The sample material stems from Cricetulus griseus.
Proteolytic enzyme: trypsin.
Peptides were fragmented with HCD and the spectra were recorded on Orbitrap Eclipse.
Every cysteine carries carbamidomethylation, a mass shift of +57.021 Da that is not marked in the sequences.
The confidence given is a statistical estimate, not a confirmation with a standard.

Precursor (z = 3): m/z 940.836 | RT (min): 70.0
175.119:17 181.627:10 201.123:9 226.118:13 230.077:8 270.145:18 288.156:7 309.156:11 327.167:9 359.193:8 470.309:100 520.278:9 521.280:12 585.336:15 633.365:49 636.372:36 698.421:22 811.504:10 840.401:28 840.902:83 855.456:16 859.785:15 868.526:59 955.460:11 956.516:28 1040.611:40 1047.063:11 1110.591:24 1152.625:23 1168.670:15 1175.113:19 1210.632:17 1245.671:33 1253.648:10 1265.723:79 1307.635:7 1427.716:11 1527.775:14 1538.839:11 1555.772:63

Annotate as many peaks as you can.
y4: 470.31
y13: 1265.72
b16: 1555.77
y8: 868.53
y13^2: 633.37
y10: 1040.61
b10: 956.52
y23^2: 1110.59
y6: 698.42
y24^2: 1175.11
b3-18: 270.15
y25^2: 1210.63
y1: 175.12
y12: 1168.67
y5: 585.34
a16: 1527.78
internal QP: 226.12
b15: 1427.72
b13: 1253.65
y7: 811.50
internal PGAT: 327.17
b2: 201.12
internal SSLA: 359.19
b3: 288.16

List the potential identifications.
LSSLAEGAARPAESSQPGATAGLLDPVVR
How sure: high, 99%
Competing matches: none

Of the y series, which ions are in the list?
y1, y4, y5, y6, y7, y8, y10, y12, y13, y23, y24 and y25.

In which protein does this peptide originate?
Large ribosomal subunit protein uL4m (Mrpl4, G3H6D5), residues 21 to 49 (other genes whose proteins hold it: 1).